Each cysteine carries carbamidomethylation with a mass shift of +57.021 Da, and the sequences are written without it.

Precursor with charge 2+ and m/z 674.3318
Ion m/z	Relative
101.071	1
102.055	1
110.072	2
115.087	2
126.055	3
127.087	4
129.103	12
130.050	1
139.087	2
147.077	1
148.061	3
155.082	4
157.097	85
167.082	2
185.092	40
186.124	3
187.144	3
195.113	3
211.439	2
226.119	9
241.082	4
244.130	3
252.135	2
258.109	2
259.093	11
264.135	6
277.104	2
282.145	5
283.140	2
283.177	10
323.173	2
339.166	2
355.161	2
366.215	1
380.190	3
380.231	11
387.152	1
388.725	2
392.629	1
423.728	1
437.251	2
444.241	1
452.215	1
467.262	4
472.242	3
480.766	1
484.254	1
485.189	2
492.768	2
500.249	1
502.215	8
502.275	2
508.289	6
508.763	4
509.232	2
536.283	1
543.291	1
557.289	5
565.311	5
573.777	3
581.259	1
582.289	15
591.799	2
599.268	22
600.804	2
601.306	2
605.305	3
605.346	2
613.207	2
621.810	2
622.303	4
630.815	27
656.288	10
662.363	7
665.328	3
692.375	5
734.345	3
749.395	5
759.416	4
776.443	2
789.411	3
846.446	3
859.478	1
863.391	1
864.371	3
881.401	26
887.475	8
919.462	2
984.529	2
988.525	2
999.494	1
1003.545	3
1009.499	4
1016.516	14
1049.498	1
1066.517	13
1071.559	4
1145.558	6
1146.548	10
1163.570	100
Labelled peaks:
- y1, 148.061
- y2, 277.104
- y4, 502.215
- y5, 599.268
- y6, 656.288
- y8, 881.401
- y9, 1009.499
- y10, 1066.517
- y11, 1163.570
- y11^2, 582.289
- y12^2, 630.815
- b2, 185.092
- b3, 282.145
- b4, 339.166
- b5, 467.262
- b7, 692.375
- b8, 749.395
- b9, 846.446
- b9^2, 423.728
- b11, 1071.559
- b11^2, 536.283
- b12^2, 600.804
- y1-H2O, 130.050
- y2-H2O, 259.093
- y3-H2O, 387.152
- y4-NH3, 485.189
- y5-H2O, 581.259
- y8-H2O, 863.391
- y8-NH3, 864.371
- y10-NH3, 1049.498
- y11-H2O, 1145.558
- y11-NH3, 1146.548
- y11-NH3^2, 573.777
- y12-H2O^2, 621.810
- y12-NH3^2, 622.303
- b2-H2O, 167.082
- b3-H2O, 264.135
- b12-H2O^2, 591.799
- a2, 157.097
- precursor-H2O^2, 665.328
- internal PG-CO, 127.087
- internal PG, 155.082
- internal GK, 186.124
- internal PP, 195.113
- internal PQ, 226.119
- internal PPG, 252.135
- internal QQ(deam), 258.109
- internal PQG, 283.140
- internal PGK, 283.177
- internal PPQ, 323.173
- internal PQQ(deam), 355.161
- internal PQGP, 380.190
- internal PPGK, 380.231
- internal PPQQ(deam), 452.215
- internal PGKPQ, 508.289
- internal PGKPQG, 565.311
- internal PQGPPQ, 605.305
- internal PPGKPQ, 605.346
- immonium Q, 101.071
- immonium E, 102.055
- b12^2+i, 601.306
Rank 1: SPPGKPQGPPQQ(deam)E (confidence 0.99)
PTMs: deamidation on Q12
Formula: C58H90N16O21
Mass error: +1.8 ppm
Share of listed intensity explained: 82%
Bonds covered: 10 of 12
Observed mass: 1346.649 Da
Stretches of unproven order: P6-Q7, P10-Q11

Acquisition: Organism of origin: Homo sapiens. Sample conditions: material: stimulated saliva; extract: LysC and trypsin digest; method: nano-LC C18 reversed phase, Q Exactive HF, top12 DDA HCD. Dissociation method: HCD.